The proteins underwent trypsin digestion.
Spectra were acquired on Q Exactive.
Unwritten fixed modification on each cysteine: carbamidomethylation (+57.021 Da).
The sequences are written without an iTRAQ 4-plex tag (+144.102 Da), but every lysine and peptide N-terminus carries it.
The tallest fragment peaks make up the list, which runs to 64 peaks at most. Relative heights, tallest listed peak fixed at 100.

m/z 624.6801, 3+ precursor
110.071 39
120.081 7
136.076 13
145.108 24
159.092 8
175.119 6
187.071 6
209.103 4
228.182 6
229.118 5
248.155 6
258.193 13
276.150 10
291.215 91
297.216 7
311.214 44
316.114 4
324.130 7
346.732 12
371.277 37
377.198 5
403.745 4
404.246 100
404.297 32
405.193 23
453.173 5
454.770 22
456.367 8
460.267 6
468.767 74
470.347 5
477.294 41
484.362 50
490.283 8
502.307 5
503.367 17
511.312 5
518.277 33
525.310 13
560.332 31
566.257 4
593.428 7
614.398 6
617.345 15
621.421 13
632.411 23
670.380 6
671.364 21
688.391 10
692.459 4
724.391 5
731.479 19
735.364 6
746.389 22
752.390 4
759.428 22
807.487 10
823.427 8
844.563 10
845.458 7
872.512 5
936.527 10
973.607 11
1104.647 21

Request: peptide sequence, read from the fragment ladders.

A neutral mass of 1871.018 Da follows from the precursor at m/z 624.6801 with charge 3+.

Beginning at water plus a proton (19.018), read the y ions from the C-terminus:
y1 291.215: +272.197 = K(+144.10)
y2 477.294: +186.079 = W
y4 752.390: +275.096 = a gap, perhaps M(+15.99) + Q
y5 823.427: +71.037 = A
Last y ion to MH+: 1048.60 = a gap (residues unknown)

b ions read from the N-terminal end; the starting point is a proton (1.007):
b1 258.193: +257.186 = L/I with the terminal +144.10
b2 371.277: +113.084 = L/I
b3 484.362: +113.085 = L/I
b4 621.421: +137.059 = H
b5 692.459: +71.038 = A
b6 807.487: +115.028 = D
b7 936.527: +129.040 = E

Joining the ladders at b 936.527 and y 823.427: 113.08 = L/I

Putting the steps together: LLLHADELA<275.096>WK. This is not a full sequence. L = Leu or Ile.

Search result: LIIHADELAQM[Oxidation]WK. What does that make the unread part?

QM[Oxidation] weighs 275.094, for the gap of 275.096.
Its calculated mass is 1871.022 Da, and the precursor gives 1871.018.

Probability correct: 99%
What each peak is:
- 110.071: H immonium
- 145.108: intact tag
- 159.092: W immonium
- 187.071: int(AD)
- 209.103: int(HA)
- 258.193: b1
- 291.215: y1
- 311.214: b4(2+)
- 316.114: int(ADE)
- 324.130: int(HAD)
- 346.732: b5(2+)
- 371.277: b2
- 404.246: b6(2+)
- 453.173: int(HADE)
- 456.367: a3
- 460.267: y2-NH3
- 468.767: b7(2+)
- 477.294: y2
- 484.362: b3
- 525.310: b8(2+)
- 560.332: y3-CH4SO
- 593.428: a4
- 621.421: b4
- 688.391: y4-CH4SO
- 692.459: b5
- 735.364: y4-NH3
- 752.390: y4
- 759.428: y5-CH4SO
- 807.487: b6
- 823.427: y5
- 872.512: y6-CH4SO
- 936.527: b7